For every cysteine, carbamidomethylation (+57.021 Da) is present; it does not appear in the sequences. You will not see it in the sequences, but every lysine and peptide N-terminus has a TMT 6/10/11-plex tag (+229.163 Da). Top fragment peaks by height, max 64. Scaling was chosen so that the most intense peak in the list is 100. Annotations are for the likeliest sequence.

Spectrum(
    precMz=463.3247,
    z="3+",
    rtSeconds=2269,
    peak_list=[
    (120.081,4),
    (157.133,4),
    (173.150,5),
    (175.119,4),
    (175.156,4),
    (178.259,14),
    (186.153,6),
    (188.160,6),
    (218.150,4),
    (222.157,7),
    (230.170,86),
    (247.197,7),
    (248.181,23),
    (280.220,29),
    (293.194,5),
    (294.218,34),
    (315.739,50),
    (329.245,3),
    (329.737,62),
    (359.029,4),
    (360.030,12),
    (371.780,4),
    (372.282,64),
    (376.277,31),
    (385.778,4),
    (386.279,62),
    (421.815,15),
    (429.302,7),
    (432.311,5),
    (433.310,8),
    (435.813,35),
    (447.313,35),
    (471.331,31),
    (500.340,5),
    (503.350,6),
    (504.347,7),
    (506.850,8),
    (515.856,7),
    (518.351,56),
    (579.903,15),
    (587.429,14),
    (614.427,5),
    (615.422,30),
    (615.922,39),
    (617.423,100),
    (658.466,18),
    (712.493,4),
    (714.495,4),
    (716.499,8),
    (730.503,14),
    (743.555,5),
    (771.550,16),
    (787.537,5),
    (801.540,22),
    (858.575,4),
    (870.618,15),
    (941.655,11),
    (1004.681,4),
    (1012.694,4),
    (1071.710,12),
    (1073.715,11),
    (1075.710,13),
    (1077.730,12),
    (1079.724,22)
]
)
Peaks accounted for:
| m/z | ion |
|---|---|
| 376.277 | y1+ +K |
| 447.313 | y2+ +A |
| 518.351 | y3+ +A |
| 617.423 | y4+ +V |
| 730.503 | y5+ +I |
| 801.540 | y6+ +A |
| 587.429 | b1+ +K |
| 294.218 | b1++ |
| 658.466 | b2+ +A |
| 329.737 | b2++ |
| 771.550 | b3+ +I |
| 386.279 | b3++ |
| 870.618 | b4+ +V |
| 435.813 | b4++ |
| 941.655 | b5+ +A |
| 471.331 | b5++ |
| 1012.694 | b6+ +A |
| 506.850 | b6++ |
| 429.302 | y2-H2O+ |
| 500.340 | y3-H2O+ |
| 743.555 | a3+ |
| 230.170 | tag ion |
Proposed peptide: KAIVAAK
Probability: 99%
Modified residues: only the fixed ones
Monoisotopic mass: 1386.9531 Da
Precursor error: -0.6 ppm
Explained intensity: 57%
Backbone bonds with an ion: 6 of 6
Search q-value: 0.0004
Precursor neutral mass: 1386.952 Da
Stretches of unproven order: none

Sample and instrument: Source species: Cricetulus griseus. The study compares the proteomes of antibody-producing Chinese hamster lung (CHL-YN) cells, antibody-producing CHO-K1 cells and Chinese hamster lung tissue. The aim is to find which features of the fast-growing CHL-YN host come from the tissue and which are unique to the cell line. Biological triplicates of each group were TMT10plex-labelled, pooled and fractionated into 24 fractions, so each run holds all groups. Conditions of this sample: tmt channels: CHO-K1-IgG cells, CHL-YN-IgG cells, lung tissue (triplicates); fraction: 23. Peptides were generated by digestion with trypsin. MS2 spectra: HCD, acquired on Orbitrap Fusion Lumos.